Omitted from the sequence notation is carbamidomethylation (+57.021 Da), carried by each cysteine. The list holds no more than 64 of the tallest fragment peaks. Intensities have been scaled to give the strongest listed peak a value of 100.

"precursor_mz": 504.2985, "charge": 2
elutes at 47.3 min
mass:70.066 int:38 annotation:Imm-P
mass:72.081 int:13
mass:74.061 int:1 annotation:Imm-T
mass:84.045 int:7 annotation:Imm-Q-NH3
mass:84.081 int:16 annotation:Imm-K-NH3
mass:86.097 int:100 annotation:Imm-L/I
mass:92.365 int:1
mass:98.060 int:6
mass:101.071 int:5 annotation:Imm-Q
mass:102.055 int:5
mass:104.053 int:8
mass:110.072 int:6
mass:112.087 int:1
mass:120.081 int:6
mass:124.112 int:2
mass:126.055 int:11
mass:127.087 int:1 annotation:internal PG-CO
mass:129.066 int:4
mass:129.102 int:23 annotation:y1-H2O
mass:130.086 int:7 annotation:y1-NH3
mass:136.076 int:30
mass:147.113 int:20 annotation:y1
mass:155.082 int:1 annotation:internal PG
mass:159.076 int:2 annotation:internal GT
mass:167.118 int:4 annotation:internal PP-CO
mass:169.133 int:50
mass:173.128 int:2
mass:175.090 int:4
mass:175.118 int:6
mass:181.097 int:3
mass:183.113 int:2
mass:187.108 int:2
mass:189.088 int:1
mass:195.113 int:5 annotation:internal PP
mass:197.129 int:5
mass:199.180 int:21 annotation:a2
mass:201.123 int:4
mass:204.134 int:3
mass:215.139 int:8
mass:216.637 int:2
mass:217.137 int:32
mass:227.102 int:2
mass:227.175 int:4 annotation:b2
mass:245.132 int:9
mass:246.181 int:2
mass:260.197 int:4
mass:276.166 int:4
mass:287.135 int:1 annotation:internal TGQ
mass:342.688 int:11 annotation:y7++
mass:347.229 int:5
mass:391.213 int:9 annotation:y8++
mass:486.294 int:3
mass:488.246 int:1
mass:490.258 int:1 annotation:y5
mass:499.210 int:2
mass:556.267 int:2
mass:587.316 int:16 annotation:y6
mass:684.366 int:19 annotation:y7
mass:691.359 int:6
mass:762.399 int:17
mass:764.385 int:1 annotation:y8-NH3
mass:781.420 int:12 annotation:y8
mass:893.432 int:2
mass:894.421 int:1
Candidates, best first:
1. IIPPPGTGQK, 0.98
Modified residues: none | Chemical formula: C46H78N12O13 | Share of listed intensity explained: 54% | Bonds covered: 5 of 9 | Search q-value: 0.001 | Protein's organism: Glycine max | Residues whose order the peaks leave open: G6-Q9

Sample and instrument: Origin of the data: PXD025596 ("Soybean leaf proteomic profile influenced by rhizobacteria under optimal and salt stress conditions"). Material from Glycine max was analysed. Conditions of this sample: material: leaf; setting: growth chamber, vermiculite; time: 28 days after planting. Proteolysis: trypsin. Tandem mass spectra were obtained on Q Exactive HF.